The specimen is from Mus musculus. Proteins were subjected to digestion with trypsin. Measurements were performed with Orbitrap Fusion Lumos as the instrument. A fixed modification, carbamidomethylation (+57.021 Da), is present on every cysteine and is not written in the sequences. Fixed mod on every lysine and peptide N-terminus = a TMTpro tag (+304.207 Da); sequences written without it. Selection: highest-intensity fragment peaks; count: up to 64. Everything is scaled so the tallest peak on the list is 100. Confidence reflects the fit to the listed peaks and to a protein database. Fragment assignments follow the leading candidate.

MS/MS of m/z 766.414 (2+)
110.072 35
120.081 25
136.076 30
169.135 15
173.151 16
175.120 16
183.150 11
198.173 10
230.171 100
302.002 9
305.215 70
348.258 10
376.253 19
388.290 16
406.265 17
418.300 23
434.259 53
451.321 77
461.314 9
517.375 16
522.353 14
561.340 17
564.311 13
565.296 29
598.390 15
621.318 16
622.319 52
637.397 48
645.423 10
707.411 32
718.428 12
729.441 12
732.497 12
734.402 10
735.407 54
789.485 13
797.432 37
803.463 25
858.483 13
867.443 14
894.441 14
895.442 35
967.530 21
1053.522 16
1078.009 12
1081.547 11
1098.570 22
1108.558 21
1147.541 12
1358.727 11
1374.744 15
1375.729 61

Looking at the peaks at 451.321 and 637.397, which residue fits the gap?
With a residue mass of 186.079, tryptophan (W) matches the gap of 186.076.

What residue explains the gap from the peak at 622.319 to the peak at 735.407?
Measured gap 113.088 versus residue mass 113.084: a match to leucine or isoleucine (L/I).

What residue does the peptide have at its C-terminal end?
K (lysine).

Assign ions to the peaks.
451.32 y1; 305.22 whole tag; 735.41 b4; 434.26 b1; 622.32 b3; 637.40 y2; 797.43 y3; 895.44 b5; 707.41 a4; 565.30 b2; 1098.57 y6; 967.53 y5; 406.27 a1; 867.44 a5; 1081.55 y6-NH3

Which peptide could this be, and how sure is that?
EMGLCWK
Confidence: 90%

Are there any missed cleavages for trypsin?
No missed sites.

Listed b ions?
b1, b2, b3, b4 and b5.

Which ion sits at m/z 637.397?
You are looking at y2 at m/z 637.397, which corresponds to the last 2 residues (WK), charge 1+.

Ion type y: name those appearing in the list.
y1, y2, y3, y5 and y6.